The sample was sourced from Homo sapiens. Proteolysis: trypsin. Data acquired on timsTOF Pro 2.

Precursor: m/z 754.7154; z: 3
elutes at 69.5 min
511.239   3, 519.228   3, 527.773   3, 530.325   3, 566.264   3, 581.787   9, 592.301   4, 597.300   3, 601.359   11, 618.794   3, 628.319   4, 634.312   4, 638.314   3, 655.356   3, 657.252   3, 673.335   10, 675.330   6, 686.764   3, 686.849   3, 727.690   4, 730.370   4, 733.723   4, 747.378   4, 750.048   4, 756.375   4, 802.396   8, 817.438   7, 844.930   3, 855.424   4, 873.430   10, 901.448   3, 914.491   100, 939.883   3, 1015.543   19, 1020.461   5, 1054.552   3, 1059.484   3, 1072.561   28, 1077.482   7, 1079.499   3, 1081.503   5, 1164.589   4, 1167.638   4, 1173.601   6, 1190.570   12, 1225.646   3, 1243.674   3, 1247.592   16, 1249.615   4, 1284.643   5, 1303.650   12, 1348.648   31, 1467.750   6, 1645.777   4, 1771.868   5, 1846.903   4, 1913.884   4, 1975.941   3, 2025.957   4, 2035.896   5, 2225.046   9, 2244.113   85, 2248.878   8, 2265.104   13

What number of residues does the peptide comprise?
Number of residues: 21.

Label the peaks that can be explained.
530.325 y(4); 601.359 y(5); 817.438 y(7); 914.491 y(8); 1015.543 y(9); 1072.561 y(10); 802.396 b(7); 873.430 b(8); 1020.461 b(9); 1077.482 b(10); 1190.570 b(11); 1247.592 b(12); 1348.648 b(13); 1054.552 y(10)-H2O; 527.773 y(10)-H2O 2+; 1167.638 y(11)-H2O; 1225.646 y(12)-NH3; 686.849 y(13)-NH3 2+; 855.424 b(8)-H2O; 1059.484 b(10)-H2O; 1284.643 b(13)-CH4SO

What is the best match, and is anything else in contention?
SSQKELEAM(ox)GLGTPSEAIEIR 99%

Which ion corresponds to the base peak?
m/z 914.491 = y(8); the last 8 residues (PSEAIEIR), charge 1+.

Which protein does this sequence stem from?
Isoform 2 of Transforming acidic coiled-coil-containing protein 2 (TACC2, O95359-2), residues 313 to 333.

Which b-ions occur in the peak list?
b7, b8, b9, b10, b11, b12 and b13.